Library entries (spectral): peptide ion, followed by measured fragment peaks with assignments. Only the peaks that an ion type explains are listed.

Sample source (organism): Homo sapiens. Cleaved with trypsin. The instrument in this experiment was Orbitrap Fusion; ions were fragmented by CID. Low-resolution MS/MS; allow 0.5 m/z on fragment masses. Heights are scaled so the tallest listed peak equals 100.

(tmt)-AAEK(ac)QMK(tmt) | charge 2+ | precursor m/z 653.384
301.29 8 b_1+
372.30 7 b_2+
376.30 16 y_1+
501.29 18 b_3+
507.33 19 y_2+
635.31 100 y_3+
636.47 21 y_3+ 13C
644.48 45 p-H2O++
671.42 7 b_4+
799.35 11 b_5+
805.50 18 y_4+
930.53 8 b_6+
934.49 6 y_5+
1005.61 16 y_6+
How sure: 99%

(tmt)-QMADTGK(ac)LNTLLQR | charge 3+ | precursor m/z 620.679
303.16 16 y_2+
416.19 58 y_3+
417.28 10 y_3+ 13C
429.41 6 y_7++
493.25 15 b_7-H2O++
502.54 100 b_7++
529.29 20 y_4+
530.31 9 y_4+ 13C
543.17 9 y_9++ or b_3-NH3+
558.64 34 b_8++
593.37 6 y_10++
614.88 11 p-H2O+++
630.25 18 y_5+
657.29 13 b_4-H2O+ or b_10-H2O++
666.60 65 b_10++
675.24 7 b_4+
722.88 28 b_11++
727.39 16 y_6-NH3+
744.32 46 y_6+
745.32 21 y_6+ 13C
776.43 10 b_5+
779.37 37 b_12++
839.46 7 y_7-H2O+
857.49 20 y_7+
858.55 12 y_7+ 13C
1003.55 24 b_7+
1004.55 8 b_7+ 13C
How sure: 99%

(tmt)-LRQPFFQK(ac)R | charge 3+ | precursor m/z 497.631
175.22 15 y_1+
250.22 47 b_2++
314.28 39 b_3++
343.27 16 b_1+
345.29 14 y_2+
362.87 13 b_4++
432.91 39 y_6++
436.27 22 b_5++
455.28 27 y_3-H2O+
473.32 53 y_3+
482.32 62 b_2-NH3+
509.97 19 b_6++
574.04 94 b_7++
610.37 71 b_3-NH3+
611.47 20 b_3-NH3+ 13C
620.29 89 y_4+
621.40 25 y_4+ 13C
659.08 100 b_8++
767.40 17 y_5+
864.47 40 y_6+
How sure: 99%

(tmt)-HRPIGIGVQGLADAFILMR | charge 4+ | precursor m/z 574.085
306.14 27 y_2+
415.64 15 b_10+++
419.21 31 y_3+
420.14 6 y_3+ 13C
453.42 21 b_11+++
477.02 31 b_12+++
515.42 63 b_13+++
530.28 13 b_8++
532.28 29 y_4+
533.36 7 y_4+ 13C
539.09 73 b_14+++
554.03 10 y_10++
588.08 27 b_15+++
594.36 10 b_9++
622.94 51 b_10++
625.83 79 b_16+++
663.56 100 b_17+++
679.43 77 y_5+ or b_11++
707.15 16 b_18+++
715.16 13 b_12++
750.46 12 y_6+
808.22 39 b_14++
865.37 14 y_7+
866.38 5 y_7+ 13C
881.72 24 b_15++
936.55 9 y_8+
938.10 13 b_16++
How sure: 99%